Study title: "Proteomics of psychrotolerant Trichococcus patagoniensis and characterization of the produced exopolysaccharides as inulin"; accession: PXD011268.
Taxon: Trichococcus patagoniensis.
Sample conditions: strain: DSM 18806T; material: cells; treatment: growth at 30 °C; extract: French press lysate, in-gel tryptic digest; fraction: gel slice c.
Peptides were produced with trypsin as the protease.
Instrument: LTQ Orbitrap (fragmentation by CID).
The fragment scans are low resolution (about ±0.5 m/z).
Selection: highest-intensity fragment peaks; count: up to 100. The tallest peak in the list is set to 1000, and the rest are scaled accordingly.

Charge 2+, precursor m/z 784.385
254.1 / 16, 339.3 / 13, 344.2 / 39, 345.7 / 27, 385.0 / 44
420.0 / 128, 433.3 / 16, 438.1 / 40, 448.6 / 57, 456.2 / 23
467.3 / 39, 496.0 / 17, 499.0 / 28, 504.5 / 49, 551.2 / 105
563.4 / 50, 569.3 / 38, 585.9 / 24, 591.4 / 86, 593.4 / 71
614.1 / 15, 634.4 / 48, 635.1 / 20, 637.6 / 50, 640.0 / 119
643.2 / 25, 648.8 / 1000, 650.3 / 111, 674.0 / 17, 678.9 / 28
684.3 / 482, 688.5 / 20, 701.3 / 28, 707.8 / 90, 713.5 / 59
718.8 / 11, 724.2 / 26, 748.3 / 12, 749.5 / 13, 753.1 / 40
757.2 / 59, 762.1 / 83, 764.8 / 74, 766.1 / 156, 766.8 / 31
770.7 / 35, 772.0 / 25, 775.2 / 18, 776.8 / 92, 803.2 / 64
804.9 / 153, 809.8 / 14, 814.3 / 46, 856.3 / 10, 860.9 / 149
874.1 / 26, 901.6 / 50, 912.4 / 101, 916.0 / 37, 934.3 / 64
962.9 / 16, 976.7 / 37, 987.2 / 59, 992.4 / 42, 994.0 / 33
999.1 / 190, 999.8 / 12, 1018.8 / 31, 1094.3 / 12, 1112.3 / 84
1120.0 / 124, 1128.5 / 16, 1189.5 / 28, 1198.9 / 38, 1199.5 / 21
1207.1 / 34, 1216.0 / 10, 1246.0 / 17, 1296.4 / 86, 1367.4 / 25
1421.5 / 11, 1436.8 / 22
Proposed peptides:
- ISAPSLSFMADSWR, 0.99
Monoisotopic mass: 1566.7501 Da; Explained intensity: 47%; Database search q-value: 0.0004; Species: Trichococcus patagoniensis; Observed mass: 1566.755 Da; Order not shown by the fragments: I1-S2, A10-R14
Fragment annotation:
344.2	y2-NH3
438.1	b5-H2O
456.2	b5
551.2	b6-H2O
569.3	b6
591.4	y10-H2O 2+
648.8	y11 2+
684.3	y12 2+
803.2	b8
912.4	y7
934.3	b9
987.2	b10-H2O
999.1	y8
1112.3	y9
1189.5	b12-H2O
1199.5	y10
1296.4	y11
1367.4	y12